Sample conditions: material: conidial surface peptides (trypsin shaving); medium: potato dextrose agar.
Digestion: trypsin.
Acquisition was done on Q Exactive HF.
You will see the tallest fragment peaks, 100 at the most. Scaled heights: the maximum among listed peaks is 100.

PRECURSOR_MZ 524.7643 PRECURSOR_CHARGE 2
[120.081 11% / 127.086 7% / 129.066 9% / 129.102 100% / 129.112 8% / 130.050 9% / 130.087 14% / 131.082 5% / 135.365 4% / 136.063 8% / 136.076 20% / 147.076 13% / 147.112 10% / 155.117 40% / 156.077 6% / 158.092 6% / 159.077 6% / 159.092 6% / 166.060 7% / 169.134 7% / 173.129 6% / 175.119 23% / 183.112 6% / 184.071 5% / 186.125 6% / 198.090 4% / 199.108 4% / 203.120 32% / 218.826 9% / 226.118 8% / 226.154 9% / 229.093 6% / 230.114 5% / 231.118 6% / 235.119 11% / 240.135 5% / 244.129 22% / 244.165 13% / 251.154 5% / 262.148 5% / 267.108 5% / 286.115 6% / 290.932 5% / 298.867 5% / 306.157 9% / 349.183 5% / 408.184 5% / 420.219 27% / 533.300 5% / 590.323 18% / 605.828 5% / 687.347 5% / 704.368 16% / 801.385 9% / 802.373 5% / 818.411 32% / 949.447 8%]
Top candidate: VMNNGIASSR
Conf.: 99%
Competing matches: none in contention
Mods: none | Calculated mass: 1047.5131 Da | Error: +0.9 ppm | Matched intensity: 32% | Bond coverage: 9 of 9 | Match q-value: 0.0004 | Peptide ends: one end was not made by the enzyme | Order not fixed by the main ion series: none
Peak identities: 175.119 y1, 262.148 y2, 349.183 y3, 420.219 y4, 533.300 y5, 590.323 y6, 704.368 y7, 818.411 y8, 949.447 y9, 231.118 b2, 158.092 y1-NH3, 687.347 y7-NH3, 801.385 y8-NH3, 203.120 a2, 286.115 internal NNG, 129.112 immonium R